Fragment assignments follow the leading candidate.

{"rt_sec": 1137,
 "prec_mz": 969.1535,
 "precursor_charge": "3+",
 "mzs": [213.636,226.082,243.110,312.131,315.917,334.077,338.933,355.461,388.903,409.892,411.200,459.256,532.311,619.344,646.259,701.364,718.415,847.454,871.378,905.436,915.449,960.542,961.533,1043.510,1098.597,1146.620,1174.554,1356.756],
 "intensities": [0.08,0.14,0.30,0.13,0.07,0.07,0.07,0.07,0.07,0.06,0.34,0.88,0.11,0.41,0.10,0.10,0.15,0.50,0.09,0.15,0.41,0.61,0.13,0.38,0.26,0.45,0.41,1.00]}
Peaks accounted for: 226.082: b2-NH3, 243.110: b2, 312.131: b3-H2O, 411.200: b4-H2O, 532.311: y5, 619.344: y6, 718.415: y7, 847.454: y8, 905.436: b8, 960.542: y9, 1146.620: y10, 1356.756: y12
Matches:
1. NQSVAYEILC(+57.02)ENQPLWIEVSTNLGK (90%)
Monoisotopic mass: 2904.4328 Da | Mass error: +2.0 ppm | Backbone bonds with an ion: 9 of 24 | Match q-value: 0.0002 | Neutral mass: 2904.439 Da

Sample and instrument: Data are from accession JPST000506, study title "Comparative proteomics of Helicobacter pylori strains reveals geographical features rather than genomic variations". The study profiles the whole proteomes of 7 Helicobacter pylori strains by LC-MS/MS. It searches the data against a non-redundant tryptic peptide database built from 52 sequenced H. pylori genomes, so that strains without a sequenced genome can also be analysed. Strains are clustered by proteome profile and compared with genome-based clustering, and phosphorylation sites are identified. Conditions of this sample: organism: Helicobacter pylori. Digestion enzyme: trypsin.